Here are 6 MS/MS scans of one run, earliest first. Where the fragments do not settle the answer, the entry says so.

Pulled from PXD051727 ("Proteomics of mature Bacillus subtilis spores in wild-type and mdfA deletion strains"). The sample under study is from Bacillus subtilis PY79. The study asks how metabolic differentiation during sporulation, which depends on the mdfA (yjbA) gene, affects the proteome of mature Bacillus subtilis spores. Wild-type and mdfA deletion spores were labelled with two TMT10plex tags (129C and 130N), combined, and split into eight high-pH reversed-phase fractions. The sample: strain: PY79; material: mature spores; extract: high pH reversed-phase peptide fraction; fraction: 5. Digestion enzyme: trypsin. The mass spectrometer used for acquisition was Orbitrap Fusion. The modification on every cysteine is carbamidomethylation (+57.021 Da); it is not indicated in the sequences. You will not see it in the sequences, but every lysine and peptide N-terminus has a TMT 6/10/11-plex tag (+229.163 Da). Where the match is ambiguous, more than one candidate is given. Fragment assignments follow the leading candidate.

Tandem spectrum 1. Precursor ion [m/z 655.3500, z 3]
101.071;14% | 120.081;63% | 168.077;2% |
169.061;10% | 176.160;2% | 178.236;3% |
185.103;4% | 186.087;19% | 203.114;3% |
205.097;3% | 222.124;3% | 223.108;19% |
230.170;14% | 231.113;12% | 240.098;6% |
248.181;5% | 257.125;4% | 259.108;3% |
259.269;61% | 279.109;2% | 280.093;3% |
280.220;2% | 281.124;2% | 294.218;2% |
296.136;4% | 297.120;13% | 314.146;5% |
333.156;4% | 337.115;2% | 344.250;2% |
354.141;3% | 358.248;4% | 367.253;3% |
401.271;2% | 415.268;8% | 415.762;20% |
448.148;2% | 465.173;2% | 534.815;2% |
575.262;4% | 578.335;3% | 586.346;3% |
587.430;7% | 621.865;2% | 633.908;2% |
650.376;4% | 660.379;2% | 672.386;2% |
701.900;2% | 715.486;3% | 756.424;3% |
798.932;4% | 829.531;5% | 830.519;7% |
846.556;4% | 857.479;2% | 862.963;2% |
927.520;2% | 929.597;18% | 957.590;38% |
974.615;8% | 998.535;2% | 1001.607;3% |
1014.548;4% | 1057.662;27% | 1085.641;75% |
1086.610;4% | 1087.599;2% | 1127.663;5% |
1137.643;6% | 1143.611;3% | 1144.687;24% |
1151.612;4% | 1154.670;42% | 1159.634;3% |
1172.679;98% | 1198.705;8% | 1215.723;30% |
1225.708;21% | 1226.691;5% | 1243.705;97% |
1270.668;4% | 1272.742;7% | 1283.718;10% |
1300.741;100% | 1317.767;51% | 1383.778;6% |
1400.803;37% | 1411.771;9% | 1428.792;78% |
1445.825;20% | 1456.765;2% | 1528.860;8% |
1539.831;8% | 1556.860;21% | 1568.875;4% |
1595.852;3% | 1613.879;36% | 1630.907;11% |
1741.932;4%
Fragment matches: y2 +FG = 223.11; b1 +K = 587.43; b1++ = 294.22; b2 +Q = 715.49; b2++ = 358.25; b3 +N = 829.53; b3++ = 415.27; b4 +Q = 957.59; b5 +Q = 1085.64; b6 +S = 1172.68; b7 +A = 1243.71; b8 +G = 1300.74; b9 +Q = 1428.79; b10 +Q = 1556.86; b11 +G = 1613.88; b12 +Q = 1741.93; y2-H2O = 205.10; y3-H2O = 333.16; b5-NH3++ = 534.82; b6-H2O = 1154.67; b6-NH3++ = 578.34; b7-H2O = 1225.71; b7-NH3 = 1226.69; b8-NH3 = 1283.72; b9-NH3 = 1411.77; b10-NH3 = 1539.83; b11-H2O = 1595.85; b11-NH3++ = 798.93; b12-NH3++ = 862.96; a4 = 929.60; a6 = 1144.69; a7 = 1215.72; a8 = 1272.74; a9 = 1400.80; a10 = 1528.86; internal GQ = 186.09; internal QQ = 257.13; internal GQQ = 314.15; imm Q = 101.07; imm F = 120.08; whole tag = 230.17
Candidate peptides:
* KQNQQSAGQQGQFG (confidence 0.99)
Molecular formula: C77[13C]8H136N24[15N]2O27 | Intensity explained: 71% | Organism: Bacillus subtilis | Measured neutral mass: 1963.028 Da

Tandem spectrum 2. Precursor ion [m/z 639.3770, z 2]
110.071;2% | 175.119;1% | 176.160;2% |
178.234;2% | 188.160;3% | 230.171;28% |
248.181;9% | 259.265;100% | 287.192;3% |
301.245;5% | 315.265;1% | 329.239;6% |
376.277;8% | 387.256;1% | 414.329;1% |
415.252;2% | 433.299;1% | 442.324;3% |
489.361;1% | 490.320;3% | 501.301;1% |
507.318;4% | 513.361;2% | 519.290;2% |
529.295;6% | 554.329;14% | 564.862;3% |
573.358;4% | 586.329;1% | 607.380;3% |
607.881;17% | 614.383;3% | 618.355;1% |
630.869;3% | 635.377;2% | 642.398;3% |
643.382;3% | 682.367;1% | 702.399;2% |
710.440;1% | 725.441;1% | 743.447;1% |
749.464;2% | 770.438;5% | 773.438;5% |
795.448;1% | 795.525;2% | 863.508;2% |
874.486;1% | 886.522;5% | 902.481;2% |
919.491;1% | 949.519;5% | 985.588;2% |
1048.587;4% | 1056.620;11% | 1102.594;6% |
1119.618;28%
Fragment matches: y1 +K = 376.28; y2 +M = 507.32; y3 +Q = 635.38; b1 +G = 287.19; b2 +Q = 415.25; b3 +N = 529.30; b5 +LQ = 770.44; y3-NH3 = 618.36; a2 = 387.26; a3 = 501.30; whole tag = 230.17
Candidate peptides:
* GQNLQMK via the M+1 peak (confidence 0.80)
Measured neutral mass: 1276.739 Da (M+1 peak)

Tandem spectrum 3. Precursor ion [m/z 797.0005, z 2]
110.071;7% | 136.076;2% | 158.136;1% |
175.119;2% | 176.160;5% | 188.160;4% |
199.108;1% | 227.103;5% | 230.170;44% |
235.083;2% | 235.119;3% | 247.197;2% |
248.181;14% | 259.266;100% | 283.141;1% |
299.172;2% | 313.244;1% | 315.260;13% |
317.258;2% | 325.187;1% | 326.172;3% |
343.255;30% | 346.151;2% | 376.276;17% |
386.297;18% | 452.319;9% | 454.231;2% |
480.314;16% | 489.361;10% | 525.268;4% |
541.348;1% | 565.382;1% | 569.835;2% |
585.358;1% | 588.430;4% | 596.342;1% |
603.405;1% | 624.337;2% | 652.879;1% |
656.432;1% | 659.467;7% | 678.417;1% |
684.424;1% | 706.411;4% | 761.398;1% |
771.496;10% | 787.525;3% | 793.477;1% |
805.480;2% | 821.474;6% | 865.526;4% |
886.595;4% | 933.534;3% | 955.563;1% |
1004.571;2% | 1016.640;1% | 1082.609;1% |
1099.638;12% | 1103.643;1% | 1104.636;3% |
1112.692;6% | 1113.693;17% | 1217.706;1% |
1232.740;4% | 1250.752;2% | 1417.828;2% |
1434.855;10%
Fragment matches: y1 +K = 376.28; y2 +L = 489.36; y3 +V = 588.43; y4 +A = 659.47; y5 +Q = 787.53; y6 +V = 886.60; y8 +PE = 1112.69; b1 +L = 343.26; b2 +H = 480.31; b4 +PE = 706.41; b5 +V = 805.48; b6 +Q = 933.53; b7 +A = 1004.57; b8 +V = 1103.64; a1 = 315.26; a2 = 452.32; a4 = 678.42; internal VQA = 299.17; internal PEV = 326.17; internal PEVQ = 454.23; internal PEVQA = 525.27; internal PEVQAV = 624.34; imm H = 110.07; whole tag = 230.17; y8 iso1 = 1113.69
Candidate peptides:
* LHPEVQAVLK via the M+1 peak (confidence 0.99)
Molecular formula: C68[13C]8H128N16[15N]2O18 | Intensity explained: 47% | Organism: Bacillus subtilis | Measured neutral mass: 1591.986 Da (M+1 peak)

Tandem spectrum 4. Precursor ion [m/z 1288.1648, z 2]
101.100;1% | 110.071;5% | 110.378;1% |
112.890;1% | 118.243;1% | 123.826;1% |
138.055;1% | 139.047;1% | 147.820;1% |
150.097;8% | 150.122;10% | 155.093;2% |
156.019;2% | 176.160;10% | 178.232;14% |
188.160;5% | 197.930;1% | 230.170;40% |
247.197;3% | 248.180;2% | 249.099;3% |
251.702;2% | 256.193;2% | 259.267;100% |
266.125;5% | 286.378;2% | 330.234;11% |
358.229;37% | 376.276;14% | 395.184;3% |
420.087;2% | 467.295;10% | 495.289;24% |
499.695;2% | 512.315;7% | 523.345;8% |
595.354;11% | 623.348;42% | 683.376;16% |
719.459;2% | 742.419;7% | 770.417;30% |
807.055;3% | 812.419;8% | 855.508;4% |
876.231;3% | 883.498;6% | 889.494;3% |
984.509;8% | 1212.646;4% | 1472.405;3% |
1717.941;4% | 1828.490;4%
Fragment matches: y1 +K = 376.28; y2 +F = 523.35; y3 +C = 683.38; y4 +E = 812.42; y6 +TA = 984.51; b1 +Q = 358.23; b2 +H = 495.29; b3 +Q = 623.35; b4 +F = 770.42; b5 +I = 883.50; a1 = 330.23; a2 = 467.30; a3 = 595.35; a4 = 742.42; a5 = 855.51; internal HQ = 266.13; imm H = 110.07; whole tag = 230.17
Candidate peptides:
* QHQFITSQYNITAECFK via the M+2 peak (confidence 0.90)
Molecular formula: C110[13C]8H179N27[15N]2O33S | Intensity explained: 57% | Organism: Bacillus subtilis | Measured neutral mass: 2574.315 Da (M+2 peak)

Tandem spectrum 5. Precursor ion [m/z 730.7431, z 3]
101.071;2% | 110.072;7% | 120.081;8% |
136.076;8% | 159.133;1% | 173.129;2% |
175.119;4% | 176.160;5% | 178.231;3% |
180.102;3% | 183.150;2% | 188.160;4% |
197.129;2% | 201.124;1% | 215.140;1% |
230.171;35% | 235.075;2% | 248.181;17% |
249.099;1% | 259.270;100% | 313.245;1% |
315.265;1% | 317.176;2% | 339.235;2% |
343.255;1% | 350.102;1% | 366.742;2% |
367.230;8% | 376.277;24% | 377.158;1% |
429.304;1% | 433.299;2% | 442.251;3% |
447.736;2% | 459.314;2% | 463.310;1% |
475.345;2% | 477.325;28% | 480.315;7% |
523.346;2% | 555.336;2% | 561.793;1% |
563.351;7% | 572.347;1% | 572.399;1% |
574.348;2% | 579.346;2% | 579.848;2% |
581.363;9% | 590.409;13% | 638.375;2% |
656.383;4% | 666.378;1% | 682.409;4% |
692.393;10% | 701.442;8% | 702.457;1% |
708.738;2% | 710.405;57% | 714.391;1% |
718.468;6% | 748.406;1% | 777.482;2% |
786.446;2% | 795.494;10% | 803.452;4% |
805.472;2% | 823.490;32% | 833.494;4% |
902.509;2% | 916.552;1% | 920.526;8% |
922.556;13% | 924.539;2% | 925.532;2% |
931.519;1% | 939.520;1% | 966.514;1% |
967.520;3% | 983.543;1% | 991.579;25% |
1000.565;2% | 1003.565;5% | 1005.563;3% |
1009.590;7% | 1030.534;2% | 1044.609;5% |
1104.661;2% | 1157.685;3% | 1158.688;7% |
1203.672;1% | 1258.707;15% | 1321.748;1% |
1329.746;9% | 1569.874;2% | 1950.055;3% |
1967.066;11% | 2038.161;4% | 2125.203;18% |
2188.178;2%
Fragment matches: y1 +K = 376.28; y2 +T = 477.33; y3 +L = 590.41; y4 +Q = 718.47; y5 +D = 833.49; y6 +S = 920.53; b1 +H = 367.23; b2 +L = 480.32; b3 +T = 581.36; b4 +E = 710.41; b5 +I = 823.49; b6 +V = 922.56; b7 +S = 1009.59; y2-H2O = 459.31; y3-H2O = 572.40; y4-NH3 = 701.44; y6-H2O = 902.51; y7-CH4SO = 1003.57; b3-H2O = 563.35; b4-H2O = 692.39; b5-H2O = 805.47; b7-H2O = 991.58; b8-H2O = 1104.66; a1 = 339.24; a4 = 682.41; a5 = 795.49; internal SL-CO = 173.13; internal LT-H2O = 197.13; internal SL = 201.12; internal LT = 215.14; internal M(ox)S = 235.08; internal M(ox)SD = 350.10; imm Q = 101.07; imm H = 110.07; whole tag = 230.17
Candidate peptides:
* HLTEIVSLM(ox)SDQLTK via the M+1 peak (confidence 0.99)
Molecular formula: C90[13C]8H167N21[15N]2O30S | Intensity explained: 53% | Organism: Bacillus subtilis | Measured neutral mass: 2189.207 Da (M+1 peak)

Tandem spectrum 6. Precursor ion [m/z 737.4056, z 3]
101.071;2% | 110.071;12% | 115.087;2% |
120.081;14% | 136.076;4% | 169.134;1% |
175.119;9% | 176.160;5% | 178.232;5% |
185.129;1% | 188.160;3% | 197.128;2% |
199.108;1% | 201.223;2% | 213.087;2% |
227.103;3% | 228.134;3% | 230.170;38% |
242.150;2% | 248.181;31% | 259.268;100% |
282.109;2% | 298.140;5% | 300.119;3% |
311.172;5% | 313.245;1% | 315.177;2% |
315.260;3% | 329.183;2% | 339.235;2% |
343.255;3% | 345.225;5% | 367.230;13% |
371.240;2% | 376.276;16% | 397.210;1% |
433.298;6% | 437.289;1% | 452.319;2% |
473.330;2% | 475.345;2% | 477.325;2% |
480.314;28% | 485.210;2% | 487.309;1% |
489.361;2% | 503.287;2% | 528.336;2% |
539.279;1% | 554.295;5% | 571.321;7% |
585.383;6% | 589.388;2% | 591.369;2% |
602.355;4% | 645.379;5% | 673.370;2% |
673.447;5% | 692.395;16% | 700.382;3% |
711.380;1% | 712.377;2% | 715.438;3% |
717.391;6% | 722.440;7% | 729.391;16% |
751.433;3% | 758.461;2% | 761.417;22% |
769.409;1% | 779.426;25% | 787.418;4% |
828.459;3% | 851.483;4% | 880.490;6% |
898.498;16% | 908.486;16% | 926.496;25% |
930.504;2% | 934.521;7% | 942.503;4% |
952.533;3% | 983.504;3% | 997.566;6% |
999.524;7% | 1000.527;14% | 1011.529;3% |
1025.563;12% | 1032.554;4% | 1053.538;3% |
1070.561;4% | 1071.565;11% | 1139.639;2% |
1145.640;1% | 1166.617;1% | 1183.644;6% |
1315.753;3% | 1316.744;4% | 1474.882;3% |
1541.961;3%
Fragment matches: y1 +R = 175.12; y3 +AV = 345.23; y5 +PE = 571.32; y7 +GT = 729.39; y8 +V = 828.46; y9 +N = 942.50; y10 +G = 999.52; y11 +A = 1070.56; y12 +I = 1183.64; b1 +H = 367.23; b2 +L = 480.31; b4 +PD = 692.40; b5 +S = 779.43; b6 +F = 926.50; b7 +V = 1025.56; y5-NH3 = 554.30; y7-H2O = 711.38; y11-NH3 = 1053.54; y12-NH3 = 1166.62; b5-H2O = 761.42; b6-H2O = 908.49; a1 = 339.24; a2 = 452.32; a5 = 751.43; a6 = 898.50; a7 = 997.57; internal IAG = 242.15; internal PDS-H2O = 282.11; internal PEA = 298.14; internal PDS = 300.12; internal PEAV = 397.21; imm H = 110.07; imm F = 120.08; whole tag = 230.17; y7-H2O iso1 = 712.38; y10 iso1 = 1000.53; y11 iso1 = 1071.57
Candidate peptides:
* HLPDSFVIAGNVGTPEAVR via the M+2 peak (confidence 0.99)
Molecular formula: C96[13C]4H159N26[15N]O29 | Intensity explained: 53% | Organism: Bacillus subtilis | Measured neutral mass: 2209.195 Da (M+2 peak)